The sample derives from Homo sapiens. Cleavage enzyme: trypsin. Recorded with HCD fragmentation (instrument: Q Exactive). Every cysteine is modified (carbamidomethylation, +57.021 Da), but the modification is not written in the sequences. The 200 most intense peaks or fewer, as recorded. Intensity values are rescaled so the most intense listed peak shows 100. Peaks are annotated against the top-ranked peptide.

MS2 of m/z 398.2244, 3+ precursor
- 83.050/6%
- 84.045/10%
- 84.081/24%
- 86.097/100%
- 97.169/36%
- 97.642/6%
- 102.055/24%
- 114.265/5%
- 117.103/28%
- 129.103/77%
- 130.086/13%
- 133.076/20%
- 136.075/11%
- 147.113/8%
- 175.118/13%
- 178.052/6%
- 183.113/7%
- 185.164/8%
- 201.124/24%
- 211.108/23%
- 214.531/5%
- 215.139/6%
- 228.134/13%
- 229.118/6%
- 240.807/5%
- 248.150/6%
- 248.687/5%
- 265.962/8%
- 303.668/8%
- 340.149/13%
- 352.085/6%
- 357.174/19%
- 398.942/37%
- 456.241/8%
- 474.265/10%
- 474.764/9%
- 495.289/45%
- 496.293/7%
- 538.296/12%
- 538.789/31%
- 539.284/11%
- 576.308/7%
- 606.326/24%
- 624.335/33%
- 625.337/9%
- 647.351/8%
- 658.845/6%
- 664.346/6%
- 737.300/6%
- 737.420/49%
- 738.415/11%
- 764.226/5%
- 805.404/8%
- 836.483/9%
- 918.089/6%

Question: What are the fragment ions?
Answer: 84.045 is Imm-E-H2O; 84.081 is Imm-K-NH3; 86.097 is Imm-L/I; 102.055 is Imm-E; 129.103 is y(1)-H2O; 130.086 is y(1)-NH3; 136.075 is Imm-Y; 147.113 is y(1); 201.124 is int(EV-CO); 211.108 is b(2)-NH3; 228.134 is b(2); 229.118 is int(EV); 248.150 is y(4) 2+; 303.668 is y(5)-H2O 2+; 340.149 is b(3)-NH3; 357.174 is b(3); 456.241 is b(4); 474.265 is y(8)-H2O 2+; 474.764 is y(8)-H2O 2+ 13C; 495.289 is y(4); 496.293 is y(4) 13C; 538.296 is y(9)-H2O 2+; 538.789 is y(9)-NH3 2+; 606.326 is y(5)-H2O; 624.335 is y(5); 625.337 is y(5) 13C; 737.420 is y(6); 836.483 is y(7)

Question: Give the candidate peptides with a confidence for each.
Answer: VQEVLEGYKK
Assignment confidence: near certain, 99%

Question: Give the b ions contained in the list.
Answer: b2, b3 and b4.

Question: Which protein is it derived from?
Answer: Keratin, type II cuticular Hb3 (KRT83, P78385), residues 188 to 197 (shared; other genes: 4).

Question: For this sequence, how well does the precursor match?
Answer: A theoretical m/z of 398.2239 puts the error at +1.2 ppm.